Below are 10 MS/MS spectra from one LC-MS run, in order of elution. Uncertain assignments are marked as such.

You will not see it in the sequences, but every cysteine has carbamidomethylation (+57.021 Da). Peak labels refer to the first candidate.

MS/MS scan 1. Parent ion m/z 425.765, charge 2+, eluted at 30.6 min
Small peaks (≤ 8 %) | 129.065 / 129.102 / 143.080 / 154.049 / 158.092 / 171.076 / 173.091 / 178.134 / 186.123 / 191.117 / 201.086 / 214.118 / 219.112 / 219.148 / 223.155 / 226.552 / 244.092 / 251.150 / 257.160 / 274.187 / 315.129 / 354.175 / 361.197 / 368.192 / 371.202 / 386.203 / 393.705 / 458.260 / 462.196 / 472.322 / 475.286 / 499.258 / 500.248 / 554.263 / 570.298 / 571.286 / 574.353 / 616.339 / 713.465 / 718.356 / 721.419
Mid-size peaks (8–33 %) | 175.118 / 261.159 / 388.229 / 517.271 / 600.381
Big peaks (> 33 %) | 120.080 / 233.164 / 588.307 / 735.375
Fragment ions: 175.118 [y1]; 600.381 [y5]; 713.465 [y6]; 223.155 [a2]; 251.150 [b2]; 257.160 [y2-NH3]; 158.092 [y1-NH3]; 274.187 [y2]
Best match: HIVNIVR - tentative or HIVINVR - speculative

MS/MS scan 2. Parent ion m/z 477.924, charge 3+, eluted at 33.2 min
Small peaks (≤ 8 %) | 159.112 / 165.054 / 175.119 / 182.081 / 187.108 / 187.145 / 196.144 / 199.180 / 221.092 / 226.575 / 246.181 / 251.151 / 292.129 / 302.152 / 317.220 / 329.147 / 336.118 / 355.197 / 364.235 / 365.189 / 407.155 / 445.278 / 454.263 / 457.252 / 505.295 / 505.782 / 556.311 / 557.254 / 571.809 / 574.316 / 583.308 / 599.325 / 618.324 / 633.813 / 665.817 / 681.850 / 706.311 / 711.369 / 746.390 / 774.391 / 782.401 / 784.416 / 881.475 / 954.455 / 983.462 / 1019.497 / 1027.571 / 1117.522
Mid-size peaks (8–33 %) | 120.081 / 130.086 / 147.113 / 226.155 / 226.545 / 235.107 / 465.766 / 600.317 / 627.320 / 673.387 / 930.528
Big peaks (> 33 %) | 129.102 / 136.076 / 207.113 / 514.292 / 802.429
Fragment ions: no assignments
Best match: no reliable match

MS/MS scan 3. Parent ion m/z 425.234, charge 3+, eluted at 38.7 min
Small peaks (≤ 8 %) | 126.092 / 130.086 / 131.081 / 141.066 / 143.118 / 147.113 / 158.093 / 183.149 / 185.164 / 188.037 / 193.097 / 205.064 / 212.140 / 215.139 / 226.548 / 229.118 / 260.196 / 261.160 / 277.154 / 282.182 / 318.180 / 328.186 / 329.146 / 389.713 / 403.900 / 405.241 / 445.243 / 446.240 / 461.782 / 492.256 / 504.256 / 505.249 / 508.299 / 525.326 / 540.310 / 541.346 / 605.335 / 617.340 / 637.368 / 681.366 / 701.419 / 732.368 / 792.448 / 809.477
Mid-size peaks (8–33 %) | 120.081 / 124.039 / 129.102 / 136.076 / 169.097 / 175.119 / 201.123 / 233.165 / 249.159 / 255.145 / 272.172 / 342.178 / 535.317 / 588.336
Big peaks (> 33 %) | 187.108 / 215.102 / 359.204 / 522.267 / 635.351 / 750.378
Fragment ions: 120.081 [immonium F]; 255.145 [y2-NH3]; 175.119 [y1]; 535.317 [y9++]; 272.172 [y2]; 461.782 [y8++]; 405.241 [y7++]; 141.066 [b2-CH4SO]; 403.900 [precursor-CH4SO+++]; 205.064 [b2]; 525.326 [y4]; 508.299 [y4-NH3]; 809.477 [y7]; 792.448 [y7-NH3]; 158.093 [y1-NH3]
Best match: GM[+15.9949]FINAVPRPR - firm
Monoisotopic mass: 1272.6761 Da; Backbone bonds with an ion: 6 of 10; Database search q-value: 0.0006

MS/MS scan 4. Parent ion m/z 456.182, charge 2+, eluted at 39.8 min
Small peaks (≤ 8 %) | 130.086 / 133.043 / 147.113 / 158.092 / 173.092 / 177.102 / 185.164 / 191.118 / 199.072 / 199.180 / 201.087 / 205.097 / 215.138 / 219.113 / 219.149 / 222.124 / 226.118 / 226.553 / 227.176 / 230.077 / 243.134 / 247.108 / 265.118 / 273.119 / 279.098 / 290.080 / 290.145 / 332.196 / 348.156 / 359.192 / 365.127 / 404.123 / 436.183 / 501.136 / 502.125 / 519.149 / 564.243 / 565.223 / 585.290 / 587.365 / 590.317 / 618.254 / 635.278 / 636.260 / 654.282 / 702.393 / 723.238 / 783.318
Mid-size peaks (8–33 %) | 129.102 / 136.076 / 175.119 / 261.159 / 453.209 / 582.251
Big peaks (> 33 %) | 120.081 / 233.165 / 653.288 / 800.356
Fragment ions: no assignments
Best match: unknown

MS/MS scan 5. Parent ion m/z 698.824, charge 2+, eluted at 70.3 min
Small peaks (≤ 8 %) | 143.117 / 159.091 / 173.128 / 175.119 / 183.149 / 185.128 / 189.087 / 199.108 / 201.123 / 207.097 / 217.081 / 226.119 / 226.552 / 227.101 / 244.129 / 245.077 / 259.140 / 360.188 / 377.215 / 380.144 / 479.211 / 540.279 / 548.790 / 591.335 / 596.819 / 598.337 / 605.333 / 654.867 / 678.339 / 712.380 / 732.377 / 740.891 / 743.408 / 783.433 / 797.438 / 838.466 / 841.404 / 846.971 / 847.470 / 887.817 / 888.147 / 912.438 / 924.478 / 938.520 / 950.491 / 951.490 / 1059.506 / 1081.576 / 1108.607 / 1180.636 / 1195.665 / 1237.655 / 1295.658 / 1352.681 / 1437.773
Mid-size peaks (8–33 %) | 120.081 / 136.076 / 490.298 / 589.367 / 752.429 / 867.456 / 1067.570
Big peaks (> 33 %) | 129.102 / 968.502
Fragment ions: 136.076 [immonium Y]; 120.081 [immonium F]; 1059.506 [b9]; 912.438 [b8]; 207.097 [y2]; 841.404 [b7]; 189.087 [y2-H2O]; 678.339 [b6]
Best match: MPVHVNYAFMTS - fair

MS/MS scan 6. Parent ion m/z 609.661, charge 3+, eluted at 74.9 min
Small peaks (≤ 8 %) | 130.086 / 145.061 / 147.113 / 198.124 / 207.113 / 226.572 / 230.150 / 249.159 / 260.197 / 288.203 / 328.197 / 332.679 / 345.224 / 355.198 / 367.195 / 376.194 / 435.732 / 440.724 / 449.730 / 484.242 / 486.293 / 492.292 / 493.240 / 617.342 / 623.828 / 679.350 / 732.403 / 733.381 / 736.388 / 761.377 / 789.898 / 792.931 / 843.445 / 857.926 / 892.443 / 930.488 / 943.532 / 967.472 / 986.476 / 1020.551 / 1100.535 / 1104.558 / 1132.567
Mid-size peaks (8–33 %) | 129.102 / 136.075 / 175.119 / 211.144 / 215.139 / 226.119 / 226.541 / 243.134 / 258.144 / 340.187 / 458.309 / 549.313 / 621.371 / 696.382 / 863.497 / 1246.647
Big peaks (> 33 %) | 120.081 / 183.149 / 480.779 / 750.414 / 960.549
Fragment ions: 120.081 [immonium F]; 243.134 [b2]; 215.139 [a2]; 1246.647 [y10]; 129.102 [y1-H2O]; 623.828 [y10++]; 147.113 [y1]; 736.388 [y12++]; 486.293 [y4]; 679.350 [y11-NH3++]; 260.197 [y2]; 1132.567 [y9-NH3]; 130.086 [y1-NH3]; 1020.551 [y8]; 792.931 [y13++]; 617.342 [y5]
Best match: IEIPQPEKFQMPEIK - good
Monoisotopic mass: 1825.9648 Da; Backbone bonds with an ion: 8 of 14; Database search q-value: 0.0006

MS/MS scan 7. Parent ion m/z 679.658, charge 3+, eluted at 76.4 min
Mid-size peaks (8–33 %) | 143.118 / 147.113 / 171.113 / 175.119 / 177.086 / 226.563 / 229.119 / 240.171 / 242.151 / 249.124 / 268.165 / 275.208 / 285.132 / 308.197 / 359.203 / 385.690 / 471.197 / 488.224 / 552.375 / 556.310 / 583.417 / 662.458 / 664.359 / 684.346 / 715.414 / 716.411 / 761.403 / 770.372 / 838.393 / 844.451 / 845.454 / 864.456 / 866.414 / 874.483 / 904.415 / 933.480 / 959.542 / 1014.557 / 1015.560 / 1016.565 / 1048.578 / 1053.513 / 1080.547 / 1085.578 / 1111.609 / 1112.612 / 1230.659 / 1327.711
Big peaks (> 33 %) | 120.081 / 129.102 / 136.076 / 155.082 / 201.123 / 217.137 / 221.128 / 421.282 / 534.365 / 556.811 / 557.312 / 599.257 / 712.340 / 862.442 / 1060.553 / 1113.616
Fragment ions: 221.128 [a2]; 120.081 [immonium F]; 862.442 [y7]; 136.076 [immonium Y]; 175.119 [y1]; 933.480 [y8]; 1080.547 [y9]; 249.124 [b2]
Best match: TFSLSEEYFAPEGFEKR - good
Monoisotopic mass: 2035.9527 Da; Backbone bonds with an ion: 5 of 16; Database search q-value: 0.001

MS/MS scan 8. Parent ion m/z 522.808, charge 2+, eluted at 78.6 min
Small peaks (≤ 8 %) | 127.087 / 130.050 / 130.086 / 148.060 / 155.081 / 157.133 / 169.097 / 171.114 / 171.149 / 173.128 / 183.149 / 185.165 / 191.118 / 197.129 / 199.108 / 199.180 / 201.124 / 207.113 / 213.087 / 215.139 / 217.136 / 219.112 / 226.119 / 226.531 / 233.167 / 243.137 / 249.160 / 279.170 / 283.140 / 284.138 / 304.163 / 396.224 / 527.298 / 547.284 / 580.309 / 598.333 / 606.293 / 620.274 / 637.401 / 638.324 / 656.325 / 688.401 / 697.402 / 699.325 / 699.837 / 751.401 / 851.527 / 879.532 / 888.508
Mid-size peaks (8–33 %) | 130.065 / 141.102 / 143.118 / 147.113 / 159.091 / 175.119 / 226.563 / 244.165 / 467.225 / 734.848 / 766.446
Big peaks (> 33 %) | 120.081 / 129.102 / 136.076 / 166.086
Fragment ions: 120.081 [immonium F]; 166.086 [y1]; 766.446 [b7]; 637.401 [b6]; 279.170 [y2]; 879.532 [b8]; 283.140 [internal GPQ]; 396.224 [internal LGPQ]
Best match: KLGPQLELF - speculative

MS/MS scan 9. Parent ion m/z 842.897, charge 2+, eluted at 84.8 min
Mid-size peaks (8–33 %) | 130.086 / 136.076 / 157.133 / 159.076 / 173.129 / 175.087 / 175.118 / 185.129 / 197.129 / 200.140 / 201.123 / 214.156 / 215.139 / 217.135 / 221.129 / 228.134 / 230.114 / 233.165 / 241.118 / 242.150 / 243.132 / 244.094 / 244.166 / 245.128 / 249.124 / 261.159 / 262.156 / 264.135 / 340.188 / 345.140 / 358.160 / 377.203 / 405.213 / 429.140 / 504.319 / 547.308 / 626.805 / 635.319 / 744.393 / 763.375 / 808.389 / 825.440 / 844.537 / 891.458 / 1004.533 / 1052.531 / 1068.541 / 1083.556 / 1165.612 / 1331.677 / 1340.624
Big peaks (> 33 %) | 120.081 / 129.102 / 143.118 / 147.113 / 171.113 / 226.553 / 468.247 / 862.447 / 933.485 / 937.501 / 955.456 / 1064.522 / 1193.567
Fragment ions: 129.102 [y1-H2O]; 143.118 [a2]; 120.081 [immonium F]; 955.456 [y8]; 171.113 [b2]; 147.113 [y1]; 377.203 [y3]; 891.458 [y8-CH4SO]; 808.389 [y7]; 1068.541 [y9]; 130.086 [y1-NH3]; 358.160 [internal IED]; 626.805 [y10-H2O++]; 744.393 [y7-CH4SO]; 547.308 [y5]
Best match: GIEDW[+15.9949]LFNM[+15.9949]GITEK - speculative or GIEDW[+15.9949]LFNM[+15.9949]GLTEK - speculative

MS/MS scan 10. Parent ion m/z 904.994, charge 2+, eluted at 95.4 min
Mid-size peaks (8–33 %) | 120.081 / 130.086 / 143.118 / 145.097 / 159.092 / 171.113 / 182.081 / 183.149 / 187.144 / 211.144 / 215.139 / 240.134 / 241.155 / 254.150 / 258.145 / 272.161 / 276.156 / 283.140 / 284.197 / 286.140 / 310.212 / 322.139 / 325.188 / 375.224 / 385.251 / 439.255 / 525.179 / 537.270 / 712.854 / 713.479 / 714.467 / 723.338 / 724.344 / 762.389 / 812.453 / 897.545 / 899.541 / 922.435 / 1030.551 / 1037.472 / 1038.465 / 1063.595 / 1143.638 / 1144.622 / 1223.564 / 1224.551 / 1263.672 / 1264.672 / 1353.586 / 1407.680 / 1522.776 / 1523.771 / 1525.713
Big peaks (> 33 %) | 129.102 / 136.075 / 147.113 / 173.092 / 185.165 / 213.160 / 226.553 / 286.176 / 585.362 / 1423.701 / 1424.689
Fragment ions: 185.165 [a2]; 136.075 [immonium Y]; 213.160 [b2]; 120.081 [immonium F]; 1030.551 [b9]; 1143.638 [b10]; 182.081 [y1]; 322.139 [y3-H2O]; 812.453 [b7]
Best match: LVEQDKVFAIVGGLGTY - fair

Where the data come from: Species of origin: Fervidobacterium pennivorans DSM 9078. Sample details: strain: DSM 9078; genome: CP003260. Protease for the digest: trypsin. Measured on Orbitrap Exploris 480.